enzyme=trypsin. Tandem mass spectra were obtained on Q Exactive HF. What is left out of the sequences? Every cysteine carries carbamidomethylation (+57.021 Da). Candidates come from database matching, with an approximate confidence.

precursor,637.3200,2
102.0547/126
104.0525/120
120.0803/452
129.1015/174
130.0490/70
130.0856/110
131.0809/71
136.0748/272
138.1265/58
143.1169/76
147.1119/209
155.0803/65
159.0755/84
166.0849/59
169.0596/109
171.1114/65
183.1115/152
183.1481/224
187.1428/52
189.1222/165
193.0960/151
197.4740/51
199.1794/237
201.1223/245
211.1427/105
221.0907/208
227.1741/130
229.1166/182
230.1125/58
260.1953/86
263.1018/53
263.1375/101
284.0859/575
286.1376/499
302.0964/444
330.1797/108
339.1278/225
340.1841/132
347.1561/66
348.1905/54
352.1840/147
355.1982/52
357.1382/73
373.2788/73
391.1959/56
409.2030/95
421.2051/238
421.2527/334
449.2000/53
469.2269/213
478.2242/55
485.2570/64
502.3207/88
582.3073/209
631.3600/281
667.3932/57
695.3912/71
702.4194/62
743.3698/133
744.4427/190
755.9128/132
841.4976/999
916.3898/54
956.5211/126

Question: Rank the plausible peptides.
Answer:
  EGDMPIEELLK 0.99

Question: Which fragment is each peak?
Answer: 147.1119 (y1 +K), 260.1953 (y2 +L), 373.2788 (y3 +L), 502.3207 (y4 +E), 631.3600 (y5 +E), 744.4427 (y6 +I), 841.4976 (y7 +P), 421.2527 (y7^2+), 302.0964 (b3 +EGD), 129.1015 (y1-H2O), 130.0856 (y1-NH3), 169.0596 (b2-H2O), 284.0859 (b3-H2O), 102.0547 (a1), 159.0755 (a2), 340.1841 (internal PIE), 469.2269 (internal PIEE), 485.2570 (internal IEEL), 582.3073 (internal PIEEL), 695.3912 (internal PIEELL), 104.0525 (Imm-M)

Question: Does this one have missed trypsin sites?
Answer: Missed cleavages: none.

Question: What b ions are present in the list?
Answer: b3.

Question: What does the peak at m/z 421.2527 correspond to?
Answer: For m/z 421.2527, the assignment is y7^2+: the last 7 residues (PIEELLK), charge 2+.

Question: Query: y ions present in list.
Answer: y1, y2, y3, y4, y5, y6 and y7.